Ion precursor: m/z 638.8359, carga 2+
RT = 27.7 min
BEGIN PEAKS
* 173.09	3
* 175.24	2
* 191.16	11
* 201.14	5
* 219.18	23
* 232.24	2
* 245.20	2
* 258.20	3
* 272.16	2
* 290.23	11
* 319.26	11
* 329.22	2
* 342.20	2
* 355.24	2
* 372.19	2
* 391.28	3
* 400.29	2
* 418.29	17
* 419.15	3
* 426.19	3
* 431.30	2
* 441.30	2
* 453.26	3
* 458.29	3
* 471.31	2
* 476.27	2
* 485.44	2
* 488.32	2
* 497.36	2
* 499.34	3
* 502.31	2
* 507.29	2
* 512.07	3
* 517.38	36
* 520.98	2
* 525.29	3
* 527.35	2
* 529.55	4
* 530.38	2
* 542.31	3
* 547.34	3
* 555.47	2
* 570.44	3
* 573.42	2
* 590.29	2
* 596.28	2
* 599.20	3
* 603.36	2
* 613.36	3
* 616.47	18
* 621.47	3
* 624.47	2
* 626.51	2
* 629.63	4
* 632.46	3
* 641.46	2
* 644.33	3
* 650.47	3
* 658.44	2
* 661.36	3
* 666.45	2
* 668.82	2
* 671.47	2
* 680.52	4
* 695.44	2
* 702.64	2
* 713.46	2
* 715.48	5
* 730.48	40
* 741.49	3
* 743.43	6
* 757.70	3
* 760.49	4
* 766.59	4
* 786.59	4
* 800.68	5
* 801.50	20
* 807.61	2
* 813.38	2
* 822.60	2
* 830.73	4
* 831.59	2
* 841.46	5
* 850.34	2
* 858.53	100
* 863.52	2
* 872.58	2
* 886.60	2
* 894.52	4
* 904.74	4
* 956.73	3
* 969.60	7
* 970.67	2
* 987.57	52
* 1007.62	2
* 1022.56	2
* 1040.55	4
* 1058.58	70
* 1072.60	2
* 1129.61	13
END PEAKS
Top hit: FAAEGANVVVSGR
Estimated probability: 99%
Elemental formula: C55H89N17O18 | Monoisotopic mass: 1275.6571 Da | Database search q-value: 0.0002 | Precursor neutral mass: 1275.657 Da | Order taken from the database: none
Assignments:
| m/z | ion |
|---|---|
| 175.24 | y1 |
| 232.24 | y2 |
| 319.26 | y3 |
| 418.29 | y4 |
| 517.38 | y5 |
| 616.47 | y6 |
| 730.48 | y7 |
| 801.50 | y8 |
| 858.53 | y9 |
| 987.57 | y10 |
| 1058.58 | y11 |
| 1129.61 | y12 |
| 219.18 | b2 |
| 290.23 | b3 |
| 476.27 | b5 |
| 547.34 | b6 |
| 661.36 | b7 |
| 760.49 | b8 |
| 400.29 | y4-H2O |
| 499.34 | y5-H2O |
| 713.46 | y7-NH3 |
| 969.60 | y10-H2O |
| 201.14 | b2-H2O |
| 272.16 | b3-H2O |
| 458.29 | b5-H2O |
| 644.33 | b7-NH3 |
| 743.43 | b8-NH3 |
| 191.16 | a2 |
| 391.28 | a4 |
| 970.67 | y10-H2O M+1 |

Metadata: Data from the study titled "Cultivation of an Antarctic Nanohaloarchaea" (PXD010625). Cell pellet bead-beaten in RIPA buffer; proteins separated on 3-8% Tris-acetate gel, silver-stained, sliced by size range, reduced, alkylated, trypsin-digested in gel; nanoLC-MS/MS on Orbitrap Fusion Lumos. Sample conditions: run type: fraction series; organism: Candidatus Nanohaloarchaeum antarcticus with Halorubrum lacusprofundi (enrichment co-culture); material: cells (whole cell protein extract); extract: SDS-PAGE gel slice, in-gel trypsin digest; fraction: gel slice below 52 kDa. The digesting enzyme was trypsin. Measurements were performed with Orbitrap Fusion Lumos as the instrument. Fragment tolerance: 0.5 m/z.